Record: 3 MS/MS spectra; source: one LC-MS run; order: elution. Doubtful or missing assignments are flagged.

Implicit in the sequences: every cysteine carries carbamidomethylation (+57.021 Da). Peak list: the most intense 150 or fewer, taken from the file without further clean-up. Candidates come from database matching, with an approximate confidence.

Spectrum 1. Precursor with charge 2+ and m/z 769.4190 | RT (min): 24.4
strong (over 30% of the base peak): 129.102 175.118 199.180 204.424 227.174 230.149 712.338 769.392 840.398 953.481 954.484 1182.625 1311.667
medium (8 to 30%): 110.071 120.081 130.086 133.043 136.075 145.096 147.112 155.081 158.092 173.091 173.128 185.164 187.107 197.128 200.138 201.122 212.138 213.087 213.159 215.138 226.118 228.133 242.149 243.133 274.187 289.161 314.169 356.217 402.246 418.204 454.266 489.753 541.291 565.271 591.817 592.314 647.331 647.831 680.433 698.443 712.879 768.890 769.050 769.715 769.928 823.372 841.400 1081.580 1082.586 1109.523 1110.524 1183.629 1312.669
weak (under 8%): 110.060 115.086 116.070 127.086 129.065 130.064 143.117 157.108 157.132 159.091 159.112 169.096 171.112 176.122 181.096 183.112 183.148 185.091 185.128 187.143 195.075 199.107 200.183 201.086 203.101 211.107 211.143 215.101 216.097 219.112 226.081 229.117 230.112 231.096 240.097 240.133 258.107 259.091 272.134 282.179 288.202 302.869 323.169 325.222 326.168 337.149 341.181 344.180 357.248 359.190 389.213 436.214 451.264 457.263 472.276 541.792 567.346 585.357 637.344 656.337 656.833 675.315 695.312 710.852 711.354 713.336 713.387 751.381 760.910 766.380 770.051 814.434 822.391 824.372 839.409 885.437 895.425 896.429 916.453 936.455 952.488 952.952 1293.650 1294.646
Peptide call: LLETKLQFFQ(deam)NR, good, 95%
Chemical formula: C71H112N18O20; Calculated monoisotopic mass: 1536.8300 Da
Fragment matches:
mz,ion
120.081,imm. F
157.108,y1-H2O
158.092,y1-NH3
175.118,y1
176.122,y1 iso1
199.180,a2
200.183,a2 iso1
203.101,internal-ET-CO
212.138,internal-TK-H2O
213.087,internal-ET-H2O
215.138,internal-LE-CO
227.174,b2
230.149,internal-TK
231.096,internal-ET
242.149,internal-LQ
243.133,internal-LE
272.134,y2-NH3
289.161,y2
326.168,internal-LET-H2O
341.181,internal-ETK-H2O
344.180,internal-LET
356.217,b3
359.190,internal-ETK
418.204,y3
457.263,b4
472.276,internal-LETK
541.291,y8^2+
541.792,y8^2+ iso1
565.271,y4
567.346,b5-H2O
585.357,b5
591.817,y9^2+
592.314,y9^2+ iso1
647.331,y10-H2O^2+
647.831,y10-H2O^2+ iso1
656.337,y10^2+
656.833,y10^2+ iso1
680.433,b6-H2O
695.312,y5-NH3
698.443,b6
712.338,y5
712.879,y11^2+
713.336,y5 iso1
713.387,y11^2+ iso1
760.910,p-NH3^2+
823.372,y6-NH3
824.372,y6-NH3 iso1
840.398,y6
841.400,y6 iso1
936.455,y7-NH3
953.481,y7
954.484,y7 iso1
1081.580,y8
1082.586,y8 iso1
1182.625,y9
1183.629,y9 iso1
1293.650,y10-H2O
1294.646,y10-H2O iso1
1311.667,y10
1312.669,y10 iso1

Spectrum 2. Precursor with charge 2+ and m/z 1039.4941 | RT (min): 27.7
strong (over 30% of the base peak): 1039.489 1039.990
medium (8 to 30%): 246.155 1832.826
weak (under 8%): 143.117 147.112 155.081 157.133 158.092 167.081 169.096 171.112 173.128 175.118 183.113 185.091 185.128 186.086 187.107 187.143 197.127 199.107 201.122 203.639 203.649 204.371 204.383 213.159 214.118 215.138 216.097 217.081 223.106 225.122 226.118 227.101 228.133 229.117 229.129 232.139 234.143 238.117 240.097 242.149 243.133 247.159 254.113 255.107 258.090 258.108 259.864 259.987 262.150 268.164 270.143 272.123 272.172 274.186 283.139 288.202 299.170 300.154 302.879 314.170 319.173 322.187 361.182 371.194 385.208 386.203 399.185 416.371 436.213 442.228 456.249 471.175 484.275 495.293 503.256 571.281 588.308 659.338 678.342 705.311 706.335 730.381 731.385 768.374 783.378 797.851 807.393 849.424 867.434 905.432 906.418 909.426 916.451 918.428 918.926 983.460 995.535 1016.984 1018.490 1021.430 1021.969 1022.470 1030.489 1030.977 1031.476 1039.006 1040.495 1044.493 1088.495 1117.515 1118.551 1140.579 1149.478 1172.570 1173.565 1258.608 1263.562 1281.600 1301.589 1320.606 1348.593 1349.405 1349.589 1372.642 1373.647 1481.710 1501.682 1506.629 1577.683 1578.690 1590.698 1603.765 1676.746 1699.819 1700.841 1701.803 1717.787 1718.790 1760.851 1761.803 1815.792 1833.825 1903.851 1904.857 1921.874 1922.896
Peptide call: LEAAVAEAEQQGEAALNDAR + a sodium ion in place of a proton (+21.982 Da) (site open), good, 90%
Fragment matches:
mz,ion
143.117,internal-AV-CO
157.133,internal-AL-CO
158.092,y1-NH3
171.112,internal-AV
175.118,y1
185.128,internal-AL
186.086,internal-QG
215.138,a2
225.122,b2-H2O
228.133,internal-LN
229.129,y2-NH3
240.097,internal-EQ-H2O
242.149,internal-AAV
243.133,b2
246.155,y2
247.159,y2 iso1
254.113,internal-EAA-H2O
258.108,internal-EQ
272.123,internal-EAA
299.170,internal-ALN
314.170,b3
361.182,y3
371.194,internal-EAAV
385.208,b4
484.275,b5
571.281,y5-NH3
588.308,y5
659.338,y6
678.342,a7
706.335,b7
730.381,y7
731.385,y7 iso1
797.851,y15^2+
906.418,b9
909.426,y18-H2O^2+
916.451,y9
918.428,y18^2+
918.926,y18^2+ iso1
1030.489,p-H2O^2+
1030.977,p-NH3^2+
1031.476,p-NH3^2+ iso1
1039.489,p^2+
1039.990,p^2+ iso1
1040.495,p^2+ iso2
1044.493,y10
1172.570,y11
1173.565,y11 iso1
1301.589,y12
1320.606,a13
1348.593,b13
1349.589,b13 iso1
1372.642,y13
1373.647,y13 iso1
1506.629,y14-NH3
1577.683,y15-NH3
1578.690,y15-NH3 iso1
1603.765,b16
1676.746,y16-NH3
1717.787,b17
1718.790,b17 iso1
1815.792,b18-NH3
1832.826,b18
1833.825,b18 iso1
1903.851,b19
1904.857,b19 iso1

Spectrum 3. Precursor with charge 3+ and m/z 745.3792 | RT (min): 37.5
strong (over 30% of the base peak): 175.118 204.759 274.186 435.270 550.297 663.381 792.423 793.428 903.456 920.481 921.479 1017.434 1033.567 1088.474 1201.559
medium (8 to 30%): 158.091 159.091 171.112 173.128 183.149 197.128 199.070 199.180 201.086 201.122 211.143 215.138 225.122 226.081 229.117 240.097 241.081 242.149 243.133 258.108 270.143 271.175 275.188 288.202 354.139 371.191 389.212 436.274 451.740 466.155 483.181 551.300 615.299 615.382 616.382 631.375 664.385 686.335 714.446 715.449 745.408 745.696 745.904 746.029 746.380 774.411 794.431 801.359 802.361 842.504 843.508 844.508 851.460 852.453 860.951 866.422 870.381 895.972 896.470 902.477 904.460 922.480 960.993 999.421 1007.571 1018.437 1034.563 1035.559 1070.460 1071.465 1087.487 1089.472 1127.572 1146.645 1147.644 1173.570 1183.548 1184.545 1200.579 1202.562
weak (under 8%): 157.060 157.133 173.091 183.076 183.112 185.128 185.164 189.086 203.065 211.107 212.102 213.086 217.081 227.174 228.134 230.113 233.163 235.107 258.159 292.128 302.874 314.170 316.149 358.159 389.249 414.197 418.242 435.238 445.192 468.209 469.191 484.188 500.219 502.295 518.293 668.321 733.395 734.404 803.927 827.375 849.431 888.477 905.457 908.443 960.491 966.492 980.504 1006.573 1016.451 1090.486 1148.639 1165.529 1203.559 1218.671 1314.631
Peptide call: not identified

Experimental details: Source organism: Mus musculus. The sample: genotype: wild type; treatment: anti-MCCA antibody pull-down. Digestion protease: trypsin. These are HCD spectra acquired on Q Exactive.